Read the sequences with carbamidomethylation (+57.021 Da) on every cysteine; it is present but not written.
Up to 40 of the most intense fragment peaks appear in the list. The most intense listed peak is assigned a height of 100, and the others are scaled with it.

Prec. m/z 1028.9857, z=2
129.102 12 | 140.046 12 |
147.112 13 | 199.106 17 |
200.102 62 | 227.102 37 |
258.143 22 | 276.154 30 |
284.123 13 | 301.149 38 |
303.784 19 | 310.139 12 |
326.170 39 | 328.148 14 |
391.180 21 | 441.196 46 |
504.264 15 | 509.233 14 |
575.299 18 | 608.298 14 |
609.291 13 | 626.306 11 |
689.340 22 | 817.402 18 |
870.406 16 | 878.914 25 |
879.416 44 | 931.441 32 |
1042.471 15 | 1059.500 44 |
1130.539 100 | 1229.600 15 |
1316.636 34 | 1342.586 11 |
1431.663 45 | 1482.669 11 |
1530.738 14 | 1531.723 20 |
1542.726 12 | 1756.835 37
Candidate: AQTPEVDSVAQNQNALDEK
Reliability: 99%
Mods: none; Elemental formula: C84H137N25O35; Theoretical neutral mass: 2055.9709 Da; Precursor error: -6.8 ppm; Backbone bonds with an ion: 16 of 18; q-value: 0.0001; Observed mass: 2055.957 Da; Peptide ends: one end was not made by the enzyme
Ion assignments:
129.102	y1-H2O
147.112	y1
199.106	int. TP
200.102	b2
227.102	int. PE
258.143	y2-H2O
276.154	y2
284.123	b3-NH3
301.149	b3
310.139	int. TPE-H2O
326.170	int. PEV
328.148	int. TPE
391.180	y3
441.196	int. PEVD
504.264	y4
509.233	b5-H2O
575.299	y5
608.298	b6-H2O
609.291	b6-NH3
626.306	b6
689.340	y6
817.402	y7
870.406	y16-NH3^2+
878.914	y16^2+
879.416	y16^2+ isotope
931.441	y8
1042.471	y9-NH3
1059.500	y9
1130.539	y10
1229.600	y11
1316.636	y12
1431.663	y13
1482.669	b14
1530.738	y14
1756.835	y16

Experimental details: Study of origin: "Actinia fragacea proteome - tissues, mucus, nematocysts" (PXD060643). The sample derives from Actinia fragacea. The proteins had been digested by trypsin. Instrument: Q Exactive HF (fragmentation by HCD).